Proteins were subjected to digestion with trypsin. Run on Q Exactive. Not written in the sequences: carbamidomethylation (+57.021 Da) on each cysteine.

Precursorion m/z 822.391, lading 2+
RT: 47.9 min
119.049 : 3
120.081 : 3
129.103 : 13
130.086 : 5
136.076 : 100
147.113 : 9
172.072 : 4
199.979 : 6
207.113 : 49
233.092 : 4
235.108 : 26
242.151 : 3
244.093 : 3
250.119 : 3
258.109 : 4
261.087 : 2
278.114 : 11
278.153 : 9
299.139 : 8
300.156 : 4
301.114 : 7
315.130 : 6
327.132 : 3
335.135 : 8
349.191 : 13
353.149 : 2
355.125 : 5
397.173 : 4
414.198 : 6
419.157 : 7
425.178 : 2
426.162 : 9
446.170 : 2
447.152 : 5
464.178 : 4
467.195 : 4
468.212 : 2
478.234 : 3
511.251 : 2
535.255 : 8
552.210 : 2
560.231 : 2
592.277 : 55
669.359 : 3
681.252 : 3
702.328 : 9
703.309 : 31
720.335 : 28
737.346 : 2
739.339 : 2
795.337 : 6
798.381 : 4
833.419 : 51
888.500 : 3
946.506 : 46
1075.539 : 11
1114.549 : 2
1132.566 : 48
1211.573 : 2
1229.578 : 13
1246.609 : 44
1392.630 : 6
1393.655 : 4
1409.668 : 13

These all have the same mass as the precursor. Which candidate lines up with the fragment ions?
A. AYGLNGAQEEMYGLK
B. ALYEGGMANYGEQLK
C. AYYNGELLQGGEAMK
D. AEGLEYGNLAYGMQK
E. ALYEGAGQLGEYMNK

C fits best.

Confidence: 99%
Annotation: y(1) = 147.113, y(2) = 278.153, y(3) = 349.191, y(4) = 478.234, y(5) = 535.255, y(6) = 592.277, y(7) = 720.335, y(8) = 833.419, y(9) = 946.506, y(10) = 1075.539, y(11) = 1132.566, y(12) = 1246.609, y(13) = 1409.668, b(2) = 235.108, y(1)-H2O = 129.103, y(1)-NH3 = 130.086, y(7)-H2O = 702.328, y(7)-NH3 = 703.309, y(11)-H2O = 1114.549, y(12)-NH3 = 1229.578, b(5)-NH3 = 552.210, b(6)-NH3 = 681.252, a(2) = 207.113, NG internal = 172.072, LQ internal = 242.151, GGE internal = 244.093, YN-CO internal = 250.119, GEA internal = 258.109, YN internal = 278.114, YY-CO internal = 299.139, GEL internal = 300.156, NGE internal = 301.114, GGEA internal = 315.130, YY internal = 327.132, YNG internal = 335.135, NGEL internal = 414.198, YNGE internal = 464.178, immonium Y = 136.076